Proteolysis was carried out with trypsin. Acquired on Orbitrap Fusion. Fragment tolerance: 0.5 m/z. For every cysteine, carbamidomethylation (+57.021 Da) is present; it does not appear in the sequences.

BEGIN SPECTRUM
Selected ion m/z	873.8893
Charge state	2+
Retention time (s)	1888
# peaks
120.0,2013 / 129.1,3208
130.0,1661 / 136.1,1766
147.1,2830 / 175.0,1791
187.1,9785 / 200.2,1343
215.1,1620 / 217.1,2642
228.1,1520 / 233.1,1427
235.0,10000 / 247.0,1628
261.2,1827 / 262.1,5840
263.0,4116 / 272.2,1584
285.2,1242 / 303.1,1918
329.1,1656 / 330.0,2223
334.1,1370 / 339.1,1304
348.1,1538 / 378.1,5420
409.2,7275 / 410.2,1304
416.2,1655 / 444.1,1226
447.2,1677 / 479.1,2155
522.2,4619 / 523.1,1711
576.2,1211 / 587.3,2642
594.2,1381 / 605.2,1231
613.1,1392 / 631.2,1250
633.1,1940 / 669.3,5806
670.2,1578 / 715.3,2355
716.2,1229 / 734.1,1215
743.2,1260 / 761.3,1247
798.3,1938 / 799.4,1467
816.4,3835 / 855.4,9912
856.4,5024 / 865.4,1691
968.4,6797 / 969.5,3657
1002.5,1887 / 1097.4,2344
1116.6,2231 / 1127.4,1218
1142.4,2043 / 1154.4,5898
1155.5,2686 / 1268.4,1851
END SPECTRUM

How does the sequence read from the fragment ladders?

In neutral form, the 2+ precursor at m/z 873.8893 has a mass of 1745.764 Da.

From the C-terminus, the y series, with water plus one proton (19.018) as its origin:
y1 147.1: +128.1 = K/Q
y2 262.1: +115.0 = D
y3 409.2: +147.1 = F
y4 522.2: +113.0 = L/I
y5 669.3: +147.1 = F
y6 798.3: +129.0 = E
y7 855.4: +57.1 = G
y8 968.4: +113.0 = L/I
y9 1097.4: +129.0 = E
y10 1154.4: +57.0 = G
y11 1268.4: +114.0 = N
Last y -> MH+ (whole peptide): 478.4 = an unresolved gap

b ladder (N-terminus first), start = proton (1.007):
b(n) 378.1: +377.1 = an unresolved gap
b(n) 479.1: +101.0 = T

Partial sequence: <gap 377.1>TNGELGEFLFD(K/Q). Leu and Ile weigh the same, so both are written L.

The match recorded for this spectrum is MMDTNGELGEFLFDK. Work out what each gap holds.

377.1: MMD, 377.108 by calculation
Peptide mass: 1745.764 Da (calculated).

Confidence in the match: 0.99
Fragment assignments:
147.1 → y1
262.1 → y2
409.2 → y3
522.2 → y4
669.3 → y5
798.3 → y6
855.4 → y7
968.4 → y8
1097.4 → y9
1154.4 → y10
1268.4 → y11
378.1 → b3
479.1 → b4
129.1 → y1-H2O
576.2 → b5-NH3
633.1 → b6-NH3
761.3 → b7-H2O
235.0 → a2
120.0 → immonium F
410.2 → y3 iso1
523.1 → y4 iso1
670.2 → y5 iso1
856.4 → y7 iso1
969.5 → y8 iso1
1155.5 → y10 iso1